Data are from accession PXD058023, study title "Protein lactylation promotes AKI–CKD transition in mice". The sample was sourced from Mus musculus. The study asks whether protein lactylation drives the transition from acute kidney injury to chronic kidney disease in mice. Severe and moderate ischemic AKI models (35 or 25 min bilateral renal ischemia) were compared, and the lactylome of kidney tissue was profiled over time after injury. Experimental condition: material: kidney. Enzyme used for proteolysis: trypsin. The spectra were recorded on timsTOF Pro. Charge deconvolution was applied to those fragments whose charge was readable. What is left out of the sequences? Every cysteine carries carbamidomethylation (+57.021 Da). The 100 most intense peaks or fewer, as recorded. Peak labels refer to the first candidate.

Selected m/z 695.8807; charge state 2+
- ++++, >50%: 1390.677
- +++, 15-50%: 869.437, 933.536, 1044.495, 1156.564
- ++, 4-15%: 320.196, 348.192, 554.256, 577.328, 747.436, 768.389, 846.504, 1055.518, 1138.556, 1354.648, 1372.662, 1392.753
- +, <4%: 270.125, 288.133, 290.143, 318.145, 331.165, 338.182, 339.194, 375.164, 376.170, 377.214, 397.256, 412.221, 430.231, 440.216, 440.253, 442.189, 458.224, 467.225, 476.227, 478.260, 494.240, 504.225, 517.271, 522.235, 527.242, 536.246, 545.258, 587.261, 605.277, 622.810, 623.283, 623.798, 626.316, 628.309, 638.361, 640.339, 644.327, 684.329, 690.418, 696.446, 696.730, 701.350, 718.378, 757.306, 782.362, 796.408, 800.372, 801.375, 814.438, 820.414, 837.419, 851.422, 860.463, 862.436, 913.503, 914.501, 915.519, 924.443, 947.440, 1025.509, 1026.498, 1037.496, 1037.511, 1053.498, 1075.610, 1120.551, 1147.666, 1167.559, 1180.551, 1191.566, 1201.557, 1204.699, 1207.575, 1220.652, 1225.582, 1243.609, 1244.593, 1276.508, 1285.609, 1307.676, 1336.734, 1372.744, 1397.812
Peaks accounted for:
377.214 → y3
478.260 → y4
577.328 → y5
690.418 → y6
747.436 → y7
846.504 → y8
933.536 → y9
1147.666 → y10
1204.699 → y11
638.361 → y12++
458.224 → b4
545.258 → b5
644.327 → b6
701.350 → b7
814.438 → b8
913.503 → b9
915.519 → y9-H2O
440.216 → b4-H2O
527.242 → b5-H2O
626.316 → b6-H2O
684.329 → b7-NH3
796.408 → b8-H2O
430.231 → a4
Candidates:
1) DAGK(hib)SVGIVTTTR: 0.90
Chemical formula: C58H103N17O22
Calculated mass: 1389.7464 Da
Share of listed intensity explained: 17%
Cleavages seen: 10 of 12
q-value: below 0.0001